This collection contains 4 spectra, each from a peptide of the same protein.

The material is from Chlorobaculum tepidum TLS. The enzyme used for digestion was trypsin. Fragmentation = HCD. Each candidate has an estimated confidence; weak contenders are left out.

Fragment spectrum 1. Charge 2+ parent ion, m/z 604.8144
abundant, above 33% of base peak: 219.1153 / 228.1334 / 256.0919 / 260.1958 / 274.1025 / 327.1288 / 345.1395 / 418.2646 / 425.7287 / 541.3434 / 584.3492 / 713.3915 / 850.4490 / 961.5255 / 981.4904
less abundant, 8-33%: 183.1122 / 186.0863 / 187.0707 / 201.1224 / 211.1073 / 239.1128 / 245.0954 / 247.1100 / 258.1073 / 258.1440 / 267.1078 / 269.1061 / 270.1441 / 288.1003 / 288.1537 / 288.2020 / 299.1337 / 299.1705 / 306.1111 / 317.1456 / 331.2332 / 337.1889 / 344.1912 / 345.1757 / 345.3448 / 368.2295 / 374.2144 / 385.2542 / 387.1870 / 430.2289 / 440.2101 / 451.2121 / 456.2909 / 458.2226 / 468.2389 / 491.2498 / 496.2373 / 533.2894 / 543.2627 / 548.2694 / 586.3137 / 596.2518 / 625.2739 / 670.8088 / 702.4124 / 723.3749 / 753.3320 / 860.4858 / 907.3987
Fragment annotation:
y2	288.2020
y3	385.2542
y4	456.2909
y5	584.3492
y6	713.3915
y7	850.4490
y7(2+)	425.7287
y8	981.4904
y8(2+)	491.2498
y9(2+)	548.2694
b2	228.1334
b4	496.2373
b5	625.2739
b6	753.3320
y3-NH3	368.2295
b2-NH3	211.1073
a4	468.2389
Best hit: LNMHEQAPLR
Match confidence: very high, 99%

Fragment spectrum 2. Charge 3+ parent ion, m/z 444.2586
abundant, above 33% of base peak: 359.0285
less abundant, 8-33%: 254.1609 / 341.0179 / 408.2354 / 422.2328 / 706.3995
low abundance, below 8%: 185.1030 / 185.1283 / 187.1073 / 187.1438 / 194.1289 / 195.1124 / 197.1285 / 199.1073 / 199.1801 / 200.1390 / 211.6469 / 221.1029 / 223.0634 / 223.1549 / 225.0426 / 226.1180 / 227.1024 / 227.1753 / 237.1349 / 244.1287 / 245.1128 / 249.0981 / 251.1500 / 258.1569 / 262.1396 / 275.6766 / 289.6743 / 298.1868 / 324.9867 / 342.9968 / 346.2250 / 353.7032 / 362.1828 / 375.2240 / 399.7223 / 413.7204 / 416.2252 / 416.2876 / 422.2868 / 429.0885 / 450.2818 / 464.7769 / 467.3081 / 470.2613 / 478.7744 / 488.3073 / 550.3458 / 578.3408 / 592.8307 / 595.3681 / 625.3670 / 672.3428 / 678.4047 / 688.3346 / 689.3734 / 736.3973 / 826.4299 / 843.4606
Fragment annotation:
y2	262.1396
y3	375.2240
y4	488.3073
y5	625.3670
b2	254.1609
b4	450.2818
b5	578.3408
b5(2+)	289.6743
b6	706.3995
b6(2+)	353.7032
b7	843.4606
b7(2+)	422.2328
b8(2+)	478.7744
b10(2+)	592.8307
y2-H2O	244.1287
y2-NH3	245.1128
y6-NH3	736.3973
b2-NH3	237.1349
b6-NH3	689.3734
b7-NH3	826.4299
b7-NH3(2+)	413.7204
b8-NH3(2+)	470.2613
a4	422.2868
a5	550.3458
a6	678.4047
Best hit: PRPVQQHLIDK
Match confidence: very high, 99%

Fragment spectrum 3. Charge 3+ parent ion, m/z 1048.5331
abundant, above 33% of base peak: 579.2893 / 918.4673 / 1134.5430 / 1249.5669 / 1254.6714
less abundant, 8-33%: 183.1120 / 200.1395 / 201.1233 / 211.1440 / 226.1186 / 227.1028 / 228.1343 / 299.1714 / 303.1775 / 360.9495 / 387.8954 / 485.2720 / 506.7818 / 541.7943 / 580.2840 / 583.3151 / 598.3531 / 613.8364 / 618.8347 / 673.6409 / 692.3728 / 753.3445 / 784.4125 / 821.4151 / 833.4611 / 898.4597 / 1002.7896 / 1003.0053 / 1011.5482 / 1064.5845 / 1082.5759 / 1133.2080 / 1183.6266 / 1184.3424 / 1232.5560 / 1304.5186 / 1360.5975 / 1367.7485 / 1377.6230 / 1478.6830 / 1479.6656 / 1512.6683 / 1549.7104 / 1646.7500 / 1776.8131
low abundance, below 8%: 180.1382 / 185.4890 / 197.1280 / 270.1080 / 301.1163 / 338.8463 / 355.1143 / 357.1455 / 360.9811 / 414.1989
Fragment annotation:
y2	303.1775
y4	579.2893
y5	692.3728
y6	821.4151
y7	918.4673
y9	1134.5430
y10	1249.5669
y11	1377.6230
y12	1478.6830
y13	1549.7104
b5	485.2720
b6	598.3531
b8	784.4125
b9	898.4597
b10	1011.5482
b11	1082.5759
b11(2+)	541.7943
b12	1183.6266
b13	1254.6714
b14	1367.7485
b17(2+)	833.4611
y10-NH3	1232.5560
y11-NH3	1360.5975
b11-H2O	1064.5845
b12-H2O(2+)	583.3151
b13-H2O(2+)	618.8347
internal NL-CO	200.1395
internal EP	227.1028
internal NL	228.1343
internal NLA	299.1714
internal GEN	301.1163
internal IGEN	414.1989
Best hit: KLAGDIGENLATAILNATQN(deam)SEPEIFEQR
Match confidence: very high, 99%

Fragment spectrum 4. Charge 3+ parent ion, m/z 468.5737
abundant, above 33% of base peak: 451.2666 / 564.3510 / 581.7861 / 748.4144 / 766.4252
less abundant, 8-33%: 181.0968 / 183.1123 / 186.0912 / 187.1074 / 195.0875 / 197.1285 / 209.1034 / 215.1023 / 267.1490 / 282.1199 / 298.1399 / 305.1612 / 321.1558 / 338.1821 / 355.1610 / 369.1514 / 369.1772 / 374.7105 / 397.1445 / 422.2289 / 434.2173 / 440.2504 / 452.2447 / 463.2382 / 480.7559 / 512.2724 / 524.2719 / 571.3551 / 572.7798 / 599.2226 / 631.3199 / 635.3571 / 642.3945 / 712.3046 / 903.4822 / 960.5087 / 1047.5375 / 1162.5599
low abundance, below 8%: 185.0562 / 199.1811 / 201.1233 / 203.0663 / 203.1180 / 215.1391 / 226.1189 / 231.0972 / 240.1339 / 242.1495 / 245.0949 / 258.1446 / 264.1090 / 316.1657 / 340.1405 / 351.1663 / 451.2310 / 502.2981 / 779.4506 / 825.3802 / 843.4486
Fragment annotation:
y2	338.1821
y3	451.2666
y4	564.3510
y5	766.4252
y6	903.4822
y6(2+)	452.2447
y7	960.5087
y7(2+)	480.7559
y8	1047.5375
y8(2+)	524.2719
y9	1162.5599
y9(2+)	581.7861
y10(2+)	631.3199
b3	242.1495
y2-NH3	321.1558
y9-H2O(2+)	572.7798
internal DS-H2O	185.0562
internal VD-CO	187.1074
internal GH	195.0875
internal DS	203.0663
internal VD	215.1023
internal SGH-H2O	264.1090
internal SGH	282.1199
internal W(ox)L	316.1657
internal HW(ox)	340.1405
internal DSGH	397.1445
Best hit: AAVDSGHW(ox)LLYR
Match confidence: high, 90%

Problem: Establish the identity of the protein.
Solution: Pyruvate flavodoxin/ferrodoxin oxidoreductase (nifJ, Q8KC02).

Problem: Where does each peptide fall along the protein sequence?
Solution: PRPVQQHLIDK (531-541), LNMHEQAPLR (773-782), KLAGDIGENLATAILNATQNSEPEIFEQR (908-936), AAVDSGHWLLYR (1099-1110).

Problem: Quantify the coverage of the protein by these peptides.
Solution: Residue count: 62 covered of 1185 total (5%).